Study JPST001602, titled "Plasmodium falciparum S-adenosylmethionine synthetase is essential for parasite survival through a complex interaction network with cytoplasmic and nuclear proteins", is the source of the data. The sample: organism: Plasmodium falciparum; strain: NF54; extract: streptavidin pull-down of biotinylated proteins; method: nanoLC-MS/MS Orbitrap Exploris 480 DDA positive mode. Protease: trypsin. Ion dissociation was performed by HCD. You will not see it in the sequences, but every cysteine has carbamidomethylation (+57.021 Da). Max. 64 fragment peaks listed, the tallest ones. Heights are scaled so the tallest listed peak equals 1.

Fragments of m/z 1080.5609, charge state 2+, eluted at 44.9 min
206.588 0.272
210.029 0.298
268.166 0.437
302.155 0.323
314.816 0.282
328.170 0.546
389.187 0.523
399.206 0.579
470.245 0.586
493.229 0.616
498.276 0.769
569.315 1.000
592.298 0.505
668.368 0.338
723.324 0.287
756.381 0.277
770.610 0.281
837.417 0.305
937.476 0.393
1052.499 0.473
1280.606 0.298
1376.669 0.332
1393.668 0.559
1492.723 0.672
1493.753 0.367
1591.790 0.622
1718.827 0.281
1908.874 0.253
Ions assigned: y5 = 493.229, y6 = 592.298, y7 = 723.324, y9 = 937.476, y10 = 1052.499, y13 = 1393.668, y14 = 1492.723, y15 = 1591.790, b3 = 268.166, b4 = 399.206, b5 = 470.245, b6 = 569.315, b7 = 668.368, y16-NH3(2+) = 837.417, int VMA = 302.155, int PVM = 328.170, int PVMAV = 498.276
Ranked matches:
1. APVMAVVVNNIDTLMVSGDSK: firm
Calculated mass: 2159.0966 Da | Cleavages seen: 11 of 20 | Measured neutral mass: 2159.107 Da | Order taken from the database: A1-V3, N9-I11, T13-L14, S17-K21